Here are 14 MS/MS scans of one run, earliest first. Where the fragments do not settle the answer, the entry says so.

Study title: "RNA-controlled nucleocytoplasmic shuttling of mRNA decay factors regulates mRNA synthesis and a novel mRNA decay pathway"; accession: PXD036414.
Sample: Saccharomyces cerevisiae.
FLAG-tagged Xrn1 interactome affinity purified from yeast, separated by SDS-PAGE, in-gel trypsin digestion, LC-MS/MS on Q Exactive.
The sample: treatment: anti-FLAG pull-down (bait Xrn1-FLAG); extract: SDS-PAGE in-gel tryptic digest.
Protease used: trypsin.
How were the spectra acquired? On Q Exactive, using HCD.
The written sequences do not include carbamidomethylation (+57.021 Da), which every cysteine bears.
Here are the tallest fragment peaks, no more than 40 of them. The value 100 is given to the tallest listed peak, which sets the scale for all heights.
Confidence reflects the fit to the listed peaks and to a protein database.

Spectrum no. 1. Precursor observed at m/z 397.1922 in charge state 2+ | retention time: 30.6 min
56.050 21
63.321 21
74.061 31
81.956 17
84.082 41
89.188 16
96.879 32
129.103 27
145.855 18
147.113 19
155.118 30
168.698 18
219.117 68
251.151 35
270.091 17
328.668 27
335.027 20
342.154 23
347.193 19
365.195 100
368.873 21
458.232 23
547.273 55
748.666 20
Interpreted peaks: none
Candidate: no confident match

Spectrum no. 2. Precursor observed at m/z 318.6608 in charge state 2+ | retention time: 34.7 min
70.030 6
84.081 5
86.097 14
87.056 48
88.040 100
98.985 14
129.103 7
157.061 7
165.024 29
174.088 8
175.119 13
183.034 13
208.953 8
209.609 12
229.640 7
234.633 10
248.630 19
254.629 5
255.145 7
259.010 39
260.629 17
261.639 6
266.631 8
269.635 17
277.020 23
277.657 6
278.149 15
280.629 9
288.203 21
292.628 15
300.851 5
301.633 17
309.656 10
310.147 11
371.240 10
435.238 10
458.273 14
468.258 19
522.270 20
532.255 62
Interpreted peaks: none
Candidate: not identified

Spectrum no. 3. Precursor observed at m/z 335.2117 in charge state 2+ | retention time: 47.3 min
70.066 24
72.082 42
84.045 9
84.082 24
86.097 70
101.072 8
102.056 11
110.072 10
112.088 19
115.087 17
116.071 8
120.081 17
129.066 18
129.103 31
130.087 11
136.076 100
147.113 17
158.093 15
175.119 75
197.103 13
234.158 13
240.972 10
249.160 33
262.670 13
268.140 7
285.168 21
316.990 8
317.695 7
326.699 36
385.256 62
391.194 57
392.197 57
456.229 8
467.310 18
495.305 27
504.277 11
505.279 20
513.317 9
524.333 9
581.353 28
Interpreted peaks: none
Candidate: not identified

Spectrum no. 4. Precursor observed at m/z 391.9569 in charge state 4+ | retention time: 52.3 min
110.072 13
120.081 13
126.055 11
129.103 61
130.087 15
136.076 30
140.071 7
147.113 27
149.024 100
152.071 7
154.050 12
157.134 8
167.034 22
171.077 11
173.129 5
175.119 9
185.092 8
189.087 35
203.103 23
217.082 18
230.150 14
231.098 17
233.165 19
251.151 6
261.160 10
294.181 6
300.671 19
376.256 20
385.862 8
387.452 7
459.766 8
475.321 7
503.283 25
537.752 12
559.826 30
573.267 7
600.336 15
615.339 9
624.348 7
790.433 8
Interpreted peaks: {"y1 +K": 147.113, "y3 +TK": 376.256, "y4 +V": 475.321, "y7 +EDA": 790.433, "y8++ +K": 459.766, "y9++ +S": 503.283, "y10++ +L": 559.826, "y11++ +E": 624.348, "b2 +SE": 217.082, "y1-H2O": 129.103, "y1-NH3": 130.087, "y11-H2O++": 615.339, "a2": 189.087, "p-H2O++++": 387.452}
Candidate: SETELSKEDAVTKK, secure, 99%

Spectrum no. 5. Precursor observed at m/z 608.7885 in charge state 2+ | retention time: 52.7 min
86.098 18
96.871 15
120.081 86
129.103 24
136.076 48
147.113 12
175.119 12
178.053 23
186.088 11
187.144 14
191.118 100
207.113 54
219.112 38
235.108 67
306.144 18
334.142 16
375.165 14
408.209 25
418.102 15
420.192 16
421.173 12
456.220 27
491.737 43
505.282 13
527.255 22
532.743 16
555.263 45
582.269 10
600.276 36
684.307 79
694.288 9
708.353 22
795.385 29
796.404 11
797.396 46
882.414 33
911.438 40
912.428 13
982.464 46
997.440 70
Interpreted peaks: {"y1 +K": 147.113, "y7": 796.404, "y8 +D": 911.438, "y8++": 456.220, "b2 +AF": 219.112, "b3 +S": 306.144, "b4 +D": 421.173, "y1-H2O": 129.103, "a2": 191.118, "p-NH3++": 600.276, "imm. L/I": 86.098, "imm. F": 120.081}
Candidate: AFSDFAAICSK, outside chance, 35%
Another precursor seems to contribute: AFDSSSNVSSSK/2 at m/z 608.28, with b3 334.142, y4 408.209, y7 708.353, y8 795.385, y9 882.414, y10 997.440

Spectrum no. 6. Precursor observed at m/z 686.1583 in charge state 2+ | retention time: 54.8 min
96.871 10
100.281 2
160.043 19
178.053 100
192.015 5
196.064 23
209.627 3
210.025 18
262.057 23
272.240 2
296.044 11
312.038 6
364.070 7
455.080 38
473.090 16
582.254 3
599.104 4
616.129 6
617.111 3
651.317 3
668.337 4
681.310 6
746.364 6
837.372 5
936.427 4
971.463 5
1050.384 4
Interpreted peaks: none
Candidate: no confident match

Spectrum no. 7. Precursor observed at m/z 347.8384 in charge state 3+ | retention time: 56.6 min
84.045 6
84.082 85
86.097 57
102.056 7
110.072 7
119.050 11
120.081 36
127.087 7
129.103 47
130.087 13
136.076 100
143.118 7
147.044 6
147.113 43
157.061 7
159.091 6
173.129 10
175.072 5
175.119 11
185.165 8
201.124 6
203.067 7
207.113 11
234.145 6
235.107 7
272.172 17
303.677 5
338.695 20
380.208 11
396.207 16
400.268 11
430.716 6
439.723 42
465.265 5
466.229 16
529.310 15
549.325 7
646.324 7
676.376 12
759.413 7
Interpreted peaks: {"y1 +R": 175.119, "y2 +P": 272.172, "y3 +K": 400.268, "y4 +E": 529.310, "y5 +F": 676.376, "y5++": 338.695, "y6++ +D": 396.207, "y7++ +S": 439.723, "y7-H2O++": 430.716, "internal SD-CO": 175.072, "internal SD": 203.067, "imm. E-H2O": 84.045, "imm. K-NH3": 84.082, "imm. E": 102.056, "imm. F": 120.081, "imm. Y": 136.076}
Candidate: YSDFEKPR, secure, 99%

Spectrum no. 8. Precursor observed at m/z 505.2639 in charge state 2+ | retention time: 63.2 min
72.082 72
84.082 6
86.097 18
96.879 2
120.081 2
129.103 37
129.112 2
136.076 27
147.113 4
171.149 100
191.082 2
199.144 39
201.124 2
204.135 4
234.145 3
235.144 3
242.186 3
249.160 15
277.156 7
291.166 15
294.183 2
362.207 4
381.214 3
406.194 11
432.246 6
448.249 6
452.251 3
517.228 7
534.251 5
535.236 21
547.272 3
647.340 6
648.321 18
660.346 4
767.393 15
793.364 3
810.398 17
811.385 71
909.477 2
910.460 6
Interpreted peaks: none
Candidate: none found
A peptide near this m/z would explain some peaks: VVYIQDSGK/2 at m/z 504.77, with y1 147.113, b2 199.144, y2 204.135, y3 291.166, b3 362.207, y4 406.194, y5 534.251, y6 647.340, y7 810.398

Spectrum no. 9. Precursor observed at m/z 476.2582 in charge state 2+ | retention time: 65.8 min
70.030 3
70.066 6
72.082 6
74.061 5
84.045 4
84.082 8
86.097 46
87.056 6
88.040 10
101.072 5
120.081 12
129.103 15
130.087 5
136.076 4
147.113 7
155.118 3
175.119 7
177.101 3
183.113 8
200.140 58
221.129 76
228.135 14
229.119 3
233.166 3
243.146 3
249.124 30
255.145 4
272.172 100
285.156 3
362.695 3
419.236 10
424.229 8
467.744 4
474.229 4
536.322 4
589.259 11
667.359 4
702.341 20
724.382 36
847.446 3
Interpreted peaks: {"y1 +K": 147.113, "y4 +FNK": 536.322, "y5 +M": 667.359, "y6 +G": 724.382, "y6++": 362.695, "y7++ +L": 419.236, "b2 +NL": 228.135, "b3 +G": 285.156, "y1-H2O": 129.103, "y1-NH3": 130.087, "a1": 87.056, "a2": 200.140, "p-NH3++": 467.744, "imm. K-NH3": 84.082, "imm. L/I": 86.097, "imm. F": 120.081}
Candidate: NLGMFNKK, secure, 99%

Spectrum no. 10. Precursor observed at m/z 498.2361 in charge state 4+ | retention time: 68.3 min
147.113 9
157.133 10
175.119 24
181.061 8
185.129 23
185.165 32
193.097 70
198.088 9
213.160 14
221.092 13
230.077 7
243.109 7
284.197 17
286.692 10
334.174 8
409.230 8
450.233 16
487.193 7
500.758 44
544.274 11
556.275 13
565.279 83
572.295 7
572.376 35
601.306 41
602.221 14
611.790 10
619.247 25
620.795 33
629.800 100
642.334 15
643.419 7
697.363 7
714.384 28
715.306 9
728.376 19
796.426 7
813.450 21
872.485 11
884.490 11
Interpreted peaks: {"y1 +R": 175.119, "y3 +PH": 409.230, "y4 +Y": 572.295, "y7++ +GNR": 450.233, "y8++ +T": 500.758, "y8+++": 334.174, "y9++ +E": 565.279, "y10++ +E": 629.800, "b2 +QN": 243.109, "b5 +FDN": 619.247, "y9-H2O++": 556.275, "y10-H2O++": 620.795, "b4-H2O": 487.193, "b5-NH3": 602.221, "b6-NH3": 715.306, "internal DN": 230.077}
Candidate: QNFDNIEETGNRYPHR, secure, 99%

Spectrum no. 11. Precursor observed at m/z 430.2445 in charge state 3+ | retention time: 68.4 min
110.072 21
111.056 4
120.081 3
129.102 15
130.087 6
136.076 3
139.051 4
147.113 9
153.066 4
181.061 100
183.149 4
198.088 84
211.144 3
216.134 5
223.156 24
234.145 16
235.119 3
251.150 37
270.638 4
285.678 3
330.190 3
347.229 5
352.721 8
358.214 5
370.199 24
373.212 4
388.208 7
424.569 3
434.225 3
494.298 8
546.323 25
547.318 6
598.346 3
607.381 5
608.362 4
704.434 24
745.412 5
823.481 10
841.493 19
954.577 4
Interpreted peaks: none
Candidate: none found

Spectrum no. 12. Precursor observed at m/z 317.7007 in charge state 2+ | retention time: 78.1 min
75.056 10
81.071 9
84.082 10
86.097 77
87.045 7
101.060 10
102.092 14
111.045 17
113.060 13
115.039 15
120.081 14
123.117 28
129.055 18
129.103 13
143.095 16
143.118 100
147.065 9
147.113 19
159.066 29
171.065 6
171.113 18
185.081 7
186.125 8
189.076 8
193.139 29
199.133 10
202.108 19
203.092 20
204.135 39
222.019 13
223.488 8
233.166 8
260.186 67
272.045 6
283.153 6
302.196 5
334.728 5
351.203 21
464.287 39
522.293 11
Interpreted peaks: none
Candidate: unidentified

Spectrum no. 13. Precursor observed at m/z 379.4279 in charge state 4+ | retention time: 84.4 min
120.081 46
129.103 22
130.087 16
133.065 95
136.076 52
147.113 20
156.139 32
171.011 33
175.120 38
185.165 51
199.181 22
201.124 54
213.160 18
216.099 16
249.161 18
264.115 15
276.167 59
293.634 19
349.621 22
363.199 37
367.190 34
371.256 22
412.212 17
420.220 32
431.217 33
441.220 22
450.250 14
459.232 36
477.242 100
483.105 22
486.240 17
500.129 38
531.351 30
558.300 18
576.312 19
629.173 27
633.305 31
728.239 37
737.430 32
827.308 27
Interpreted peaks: none
Candidate: unknown

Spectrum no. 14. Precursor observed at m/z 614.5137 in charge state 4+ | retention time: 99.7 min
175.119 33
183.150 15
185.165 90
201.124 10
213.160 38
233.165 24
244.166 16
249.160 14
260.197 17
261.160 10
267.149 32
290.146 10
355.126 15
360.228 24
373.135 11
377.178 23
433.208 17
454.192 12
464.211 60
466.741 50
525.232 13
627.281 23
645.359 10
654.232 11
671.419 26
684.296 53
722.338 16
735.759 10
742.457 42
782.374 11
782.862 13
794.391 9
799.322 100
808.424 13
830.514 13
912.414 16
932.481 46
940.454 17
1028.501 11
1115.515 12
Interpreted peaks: none
Candidate: unknown